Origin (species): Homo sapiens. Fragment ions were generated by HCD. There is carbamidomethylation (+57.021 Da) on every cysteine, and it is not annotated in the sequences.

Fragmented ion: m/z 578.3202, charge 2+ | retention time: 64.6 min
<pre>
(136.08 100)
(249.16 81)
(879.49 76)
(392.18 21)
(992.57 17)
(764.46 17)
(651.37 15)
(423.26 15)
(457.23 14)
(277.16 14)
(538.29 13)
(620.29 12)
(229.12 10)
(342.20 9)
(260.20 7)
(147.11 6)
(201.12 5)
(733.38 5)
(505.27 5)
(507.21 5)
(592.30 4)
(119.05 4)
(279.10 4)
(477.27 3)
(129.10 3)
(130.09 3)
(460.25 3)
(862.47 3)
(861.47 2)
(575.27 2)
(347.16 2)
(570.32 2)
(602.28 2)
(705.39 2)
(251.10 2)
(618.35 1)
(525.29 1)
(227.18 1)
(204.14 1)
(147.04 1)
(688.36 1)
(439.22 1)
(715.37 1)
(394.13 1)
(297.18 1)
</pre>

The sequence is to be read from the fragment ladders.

The precursor appears at m/z 578.3202 with charge 2+; its neutral mass is 1154.626 Da.

y ions in order from the C-terminus, measured from water plus a proton (19.018):
y1 147.11: +128.09 = K
y2 260.20: +113.09 = L/I
y3 423.26: +163.06 = Y
y4 538.29: +115.03 = D
y5 651.37: +113.08 = L/I
y6 764.46: +113.09 = L/I
y7 879.49: +115.03 = D
y8 992.57: +113.08 = L/I
Step from the final y ion to the whole peptide (MH+): 163.06 = Y

b ladder (N-terminus first), start = proton (1.007):
b2 277.16: +276.15 = perhaps L/I + Y (order unknown)
b3 392.18: +115.02 = D
b4 505.27: +113.09 = L/I
b5 618.35: +113.08 = L/I
b6 733.38: +115.03 = D
MH+ minus water minus the last b ion: 404.24 = an unresolved gap

Assigned peptide YLDLLDYLK, theoretical mass 1154.622 Da. Note that the steps do not separate L from I.

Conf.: 0.99
Ions assigned:
| m/z | ion |
|---|---|
| 136.08 | Y immonium |
| 249.16 | a2 |
| 879.49 | y7 |
| 392.18 | b3 |
| 992.57 | y8 |
| 764.46 | y6 |
| 651.37 | y5 |
| 423.26 | y3 |
| 457.23 | internal DLLD |
| 277.16 | b2 |
| 538.29 | y4 |
| 229.12 | internal LD |
| 342.20 | internal LDL |
| 260.20 | y2 |
| 147.11 | y1 |
| 201.12 | internal LD-CO |
| 733.38 | b6 |
| 505.27 | b4 |
| 279.10 | internal DY |
| 477.27 | a4 |
| 129.10 | y1-H2O |
| 130.09 | y1-NH3 |
| 862.47 | y7-NH3 |
| 861.47 | y7-H2O |
| 705.39 | a6 |
| 251.10 | internal DY-CO |
| 618.35 | b5 |
| 227.18 | internal LL |
| 715.37 | b6-H2O |